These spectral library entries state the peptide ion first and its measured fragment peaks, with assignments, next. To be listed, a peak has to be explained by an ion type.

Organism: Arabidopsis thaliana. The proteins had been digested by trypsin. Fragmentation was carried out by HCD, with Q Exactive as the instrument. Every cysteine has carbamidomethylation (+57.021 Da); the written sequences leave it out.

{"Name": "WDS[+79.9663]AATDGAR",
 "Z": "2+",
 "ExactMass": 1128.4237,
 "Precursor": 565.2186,
 "peaks": [[159.092, 999, "imm(W)"], [175.119, 104, "y1"], [302.114, 198, "b2"], [303.178, 399, "y3"], [365.678, 99, "y8-98^2"], [371.135, 65, "b3-98"], [418.204, 184, "y4"], [423.191, 56, "y9-98^2"], [442.176, 162, "b4-98"], [469.111, 54, "b3"], [513.209, 35, "b5-98"], [516.231, 239, "precursor-98^2"], [519.252, 600, "y5"], [556.214, 63, "precursor-18^2"], [556.706, 572, "precursor-17^2"], [590.289, 621, "y6"], [661.327, 304, "y7"], [730.349, 495, "y8-98"], [828.325, 278, "y8"], [845.375, 639, "y9-98"], [943.351, 203, "y9"]]}
Chance of being right: 99%